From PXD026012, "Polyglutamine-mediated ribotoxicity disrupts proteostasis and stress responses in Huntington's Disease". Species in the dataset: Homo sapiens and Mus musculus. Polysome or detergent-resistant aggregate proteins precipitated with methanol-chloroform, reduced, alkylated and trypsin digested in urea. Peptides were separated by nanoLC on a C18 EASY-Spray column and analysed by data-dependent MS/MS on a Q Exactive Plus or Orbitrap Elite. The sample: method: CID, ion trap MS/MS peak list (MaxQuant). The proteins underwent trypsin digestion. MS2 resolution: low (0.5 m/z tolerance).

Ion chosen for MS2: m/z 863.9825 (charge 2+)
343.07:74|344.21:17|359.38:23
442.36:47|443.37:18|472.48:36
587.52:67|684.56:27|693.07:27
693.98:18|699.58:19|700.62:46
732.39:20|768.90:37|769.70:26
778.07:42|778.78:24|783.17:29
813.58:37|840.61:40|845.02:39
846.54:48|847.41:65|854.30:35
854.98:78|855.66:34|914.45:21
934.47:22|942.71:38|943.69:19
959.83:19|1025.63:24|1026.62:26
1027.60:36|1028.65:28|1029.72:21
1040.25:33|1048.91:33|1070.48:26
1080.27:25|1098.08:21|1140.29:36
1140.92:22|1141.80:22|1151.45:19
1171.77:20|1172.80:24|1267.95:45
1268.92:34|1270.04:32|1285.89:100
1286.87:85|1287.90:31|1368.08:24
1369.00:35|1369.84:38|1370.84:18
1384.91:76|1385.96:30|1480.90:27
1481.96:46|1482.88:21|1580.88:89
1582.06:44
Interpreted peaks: 359.38: y3, 442.36: b4, 443.37: b4 isotope, 472.48: y4, 587.52: y5, 693.07: y12^2, 700.62: y6, 778.07: y14^2, 813.58: y7, 854.98: p-H2O^2, 914.45: b8, 942.71: y8, 943.69: y8 isotope, 1027.60: b9, 1028.65: b9 isotope, 1171.77: y10, 1285.89: y11, 1286.87: y11 isotope, 1384.91: y12, 1385.96: y12 isotope, 1481.96: b13, 1482.88: b13 isotope, 1580.88: b14, 1582.06: b14 isotope
Likeliest peptide: [+43.0058]-EAVVNTQELLDLLVK (90%)
Elemental formula: C76H131N19O26
Monoisotopic mass: 1725.9513 Da
Matched intensity: 47%
Precursor neutral mass: 1725.950 Da
Order not shown by the fragments: A2-V3, T6-Q7